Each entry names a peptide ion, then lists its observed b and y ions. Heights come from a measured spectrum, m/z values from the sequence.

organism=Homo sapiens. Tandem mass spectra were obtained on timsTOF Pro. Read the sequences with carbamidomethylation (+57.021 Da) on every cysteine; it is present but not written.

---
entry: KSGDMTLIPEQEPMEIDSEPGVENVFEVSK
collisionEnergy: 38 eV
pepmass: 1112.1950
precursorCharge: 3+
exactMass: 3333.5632
mz: [602.81, 609.32, 620.27, 846.44, 1114.51, 1204.62, 1245.07]
y: [8, 37, 40, 54, 80, 28, 100]
ion: ["y11++", "y5", "b6", "b8", "b20++", "y11", "y22++"]

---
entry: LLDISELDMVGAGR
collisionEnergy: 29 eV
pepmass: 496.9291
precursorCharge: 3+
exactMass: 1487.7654
mz: [303.18, 360.20, 455.29, 459.27, 590.31, 671.36, 705.33]
y: [46, 100, 40, 52, 53, 61, 78]
ion: ["y3", "y4", "b4", "y5", "y6", "b6", "y7"]

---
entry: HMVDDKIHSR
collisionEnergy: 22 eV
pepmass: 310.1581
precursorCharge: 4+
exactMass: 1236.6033
mz: [256.65, 269.11, 378.21, 399.21, 483.20, 512.29, 726.32, 755.42]
y: [90, 68, 100, 20, 29, 24, 45, 6]
ion: ["y4++", "b2", "y6++", "y3", "b4", "y4", "b6", "y6"]

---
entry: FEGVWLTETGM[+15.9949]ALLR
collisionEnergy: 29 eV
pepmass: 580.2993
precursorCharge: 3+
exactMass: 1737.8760
mz: [288.20, 401.29, 472.32, 676.38, 777.43, 1007.52]
y: [31, 63, 41, 100, 70, 38]
ion: ["y2", "y3", "y4", "y6", "y7", "y9"]

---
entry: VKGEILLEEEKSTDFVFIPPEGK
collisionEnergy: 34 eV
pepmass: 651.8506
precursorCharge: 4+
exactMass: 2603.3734
mz: [264.14, 285.19, 414.23, 430.23, 527.28, 527.32, 640.37, 640.40, 753.49, 786.41, 787.43, 859.95, 882.53, 909.48, 1011.57]
y: [64, 39, 31, 84, 100, 50, 26, 39, 12, 34, 32, 33, 56, 47, 8]
ion: ["y5++", "b3", "b4", "y4", "y5", "b5", "y6", "b6", "b7", "b14++", "y7", "b15++", "b8", "b16++", "b9"]

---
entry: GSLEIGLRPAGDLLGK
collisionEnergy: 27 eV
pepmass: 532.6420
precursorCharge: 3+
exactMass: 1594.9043
mz: [317.22, 385.72, 387.19, 430.30, 520.32, 548.83, 605.37, 669.89, 670.38, 726.43, 770.44, 926.54, 1096.65]
y: [91, 37, 46, 50, 58, 100, 98, 88, 59, 100, 55, 42, 21]
ion: ["y3", "y8++", "b4", "y4", "y10++", "y11++", "y12++", "y13++", "b7", "y14++", "y8", "y9", "y11"]

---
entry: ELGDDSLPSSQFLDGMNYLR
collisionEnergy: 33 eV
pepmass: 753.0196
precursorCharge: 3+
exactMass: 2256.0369
mz: [377.19, 415.18, 451.27, 491.24, 530.21, 565.31, 617.24, 696.35, 730.33, 753.37, 764.37, 868.40, 981.48, 1128.55]
y: [20, 60, 42, 73, 46, 7, 52, 61, 51, 100, 88, 53, 64, 15]
ion: ["y6++", "b4", "y3", "y8++", "b5", "y4", "b6", "y5", "b7", "y6", "y13++", "y7", "y8", "y9"]

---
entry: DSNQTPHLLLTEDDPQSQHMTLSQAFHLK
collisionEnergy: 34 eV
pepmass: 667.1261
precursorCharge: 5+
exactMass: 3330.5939
mz: [397.26, 415.73, 445.17, 447.21, 544.32, 546.22, 560.29, 615.36, 656.85, 743.42, 764.39, 780.33, 828.42, 830.45, 876.95, 893.41, 934.46, 943.54, 1010.47, 1044.58, 1056.49, 1107.02, 1312.68, 1464.70]
y: [41, 100, 69, 42, 73, 46, 52, 48, 91, 82, 69, 58, 66, 29, 62, 32, 66, 47, 79, 30, 52, 64, 69, 48]
ion: ["y3", "y7++", "b4", "b8++", "y4", "b5", "b10++", "y5", "y11++", "y6", "y13++", "b7", "y14++", "y7", "y15++", "b8", "y16++", "y8", "b18++", "y9", "y18++", "y19++", "y11", "b13"]